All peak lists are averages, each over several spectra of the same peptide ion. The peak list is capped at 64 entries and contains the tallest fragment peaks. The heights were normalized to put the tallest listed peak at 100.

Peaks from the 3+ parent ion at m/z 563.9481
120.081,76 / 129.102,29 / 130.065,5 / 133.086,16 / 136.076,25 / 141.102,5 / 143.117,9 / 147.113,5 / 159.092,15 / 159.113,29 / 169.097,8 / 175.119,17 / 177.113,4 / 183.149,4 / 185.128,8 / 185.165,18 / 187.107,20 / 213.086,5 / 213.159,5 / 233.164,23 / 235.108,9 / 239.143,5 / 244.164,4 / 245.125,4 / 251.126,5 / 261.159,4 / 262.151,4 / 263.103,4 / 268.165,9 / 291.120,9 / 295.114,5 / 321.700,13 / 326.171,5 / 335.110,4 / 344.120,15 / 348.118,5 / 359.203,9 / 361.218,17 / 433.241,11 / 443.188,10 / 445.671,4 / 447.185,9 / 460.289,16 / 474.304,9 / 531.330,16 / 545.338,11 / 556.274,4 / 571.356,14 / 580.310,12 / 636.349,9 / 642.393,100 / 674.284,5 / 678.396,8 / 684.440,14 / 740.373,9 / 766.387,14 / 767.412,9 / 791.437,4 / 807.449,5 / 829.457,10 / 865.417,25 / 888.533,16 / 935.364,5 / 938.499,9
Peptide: DPLNSM(ox)M(ox)NIPAVLSR
ID confidence: 98%
Other possibilities: none in contention
PTMs: oxidation on M6 and oxidation on M7; Calculated monoisotopic mass: 1688.8226 Da; Intensity explained: 23%; Backbone bonds with an ion: 9 of 14; Source protein: NADH-quinone oxidoreductase subunit L (nuoL, P33607); Position in protein: 563-577; Species: Escherichia coli; Residues whose order the peaks leave open: D1-P2, N4-M6, M7-N8, V12-L13
Interpreted peaks:
m/z 642.393: y6
m/z 175.119: y1
m/z 321.700: y6²⁺
m/z 545.338: y5
m/z 474.304: y4
m/z 268.165: int(PAV)
m/z 674.284: b6
m/z 326.171: b3
m/z 213.086: b2
m/z 935.364: b8
m/z 262.151: y2
m/z 245.125: y2-NH3

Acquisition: Origin (species): Escherichia coli. Frag. method: HCD.